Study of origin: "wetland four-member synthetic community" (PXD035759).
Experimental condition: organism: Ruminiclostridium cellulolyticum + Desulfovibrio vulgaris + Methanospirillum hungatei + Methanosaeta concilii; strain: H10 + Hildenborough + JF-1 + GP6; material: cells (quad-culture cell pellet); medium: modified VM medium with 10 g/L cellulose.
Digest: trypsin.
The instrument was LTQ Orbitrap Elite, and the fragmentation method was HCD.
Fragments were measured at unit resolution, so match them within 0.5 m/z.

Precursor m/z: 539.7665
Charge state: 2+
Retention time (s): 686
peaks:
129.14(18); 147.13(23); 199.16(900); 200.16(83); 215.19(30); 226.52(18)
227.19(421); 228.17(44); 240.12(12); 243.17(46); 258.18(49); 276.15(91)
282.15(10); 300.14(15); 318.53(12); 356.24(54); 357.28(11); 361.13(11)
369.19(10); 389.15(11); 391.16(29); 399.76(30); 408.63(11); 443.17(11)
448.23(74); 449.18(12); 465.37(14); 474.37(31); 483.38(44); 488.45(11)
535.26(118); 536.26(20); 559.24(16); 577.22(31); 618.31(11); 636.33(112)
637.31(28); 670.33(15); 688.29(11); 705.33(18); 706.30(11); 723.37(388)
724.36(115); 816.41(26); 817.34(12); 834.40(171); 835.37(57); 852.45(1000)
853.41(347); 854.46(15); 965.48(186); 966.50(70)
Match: LLESTSGDEK
Confidence in the match: 99%
Monoisotopic mass: 1077.5190 Da
Mass error: -0.5 ppm
Bonds covered: 9 of 9
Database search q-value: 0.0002
Protein: Chaperonin GroEL (groEL, B8I5W0)
Residues: 427-436
Observed mass: 1077.518 Da
Stretches of unproven order: none
What each peak is:
* 852.45 = y8
* 199.16 = a2
* 227.19 = b2
* 723.37 = y7
* 853.41 = y8 M+1
* 965.48 = y9
* 834.40 = y8-H2O
* 535.26 = y5
* 724.36 = y7 M+1
* 636.33 = y6
* 276.15 = y2
* 448.23 = y4
* 966.50 = y9 M+1
* 356.24 = b3
* 258.18 = y2-H2O
* 483.38 = y9²⁺
* 474.37 = y9-H2O²⁺
* 391.16 = y3
* 637.31 = y6 M+1
* 147.13 = y1
* 536.26 = y5 M+1
* 449.18 = y4 M+1
* 357.28 = b3 M+1